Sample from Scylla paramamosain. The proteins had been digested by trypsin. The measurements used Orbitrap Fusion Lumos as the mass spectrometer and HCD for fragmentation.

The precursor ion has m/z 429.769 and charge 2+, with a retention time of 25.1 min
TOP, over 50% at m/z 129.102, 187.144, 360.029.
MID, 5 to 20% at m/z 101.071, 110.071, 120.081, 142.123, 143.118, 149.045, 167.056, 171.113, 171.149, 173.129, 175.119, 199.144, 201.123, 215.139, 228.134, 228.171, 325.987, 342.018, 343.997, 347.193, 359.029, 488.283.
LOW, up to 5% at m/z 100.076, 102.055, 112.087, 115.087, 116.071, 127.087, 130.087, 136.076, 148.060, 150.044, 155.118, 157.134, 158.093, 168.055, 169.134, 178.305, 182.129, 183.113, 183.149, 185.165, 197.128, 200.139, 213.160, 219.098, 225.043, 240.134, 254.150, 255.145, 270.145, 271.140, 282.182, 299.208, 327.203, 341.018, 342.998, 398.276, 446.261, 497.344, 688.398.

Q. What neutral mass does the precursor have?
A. 857.523 Da, found by subtracting 1.00728 from the m/z and multiplying the difference by 2.

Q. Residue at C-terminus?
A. E, that is, glutamate.

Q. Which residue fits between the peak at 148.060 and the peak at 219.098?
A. The step is 71.038; alanine (A) has residue mass 71.037 and matches it.

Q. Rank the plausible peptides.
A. TLVVVKAE [confident, 98%]

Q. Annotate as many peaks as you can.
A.
a2 187.144
y3 347.193
b2 215.139
y4 446.261
internal-VVKA 398.276
internal-VKA 299.208
b2-H2O 197.128
immonium E 102.055
y2 219.098
y1 148.060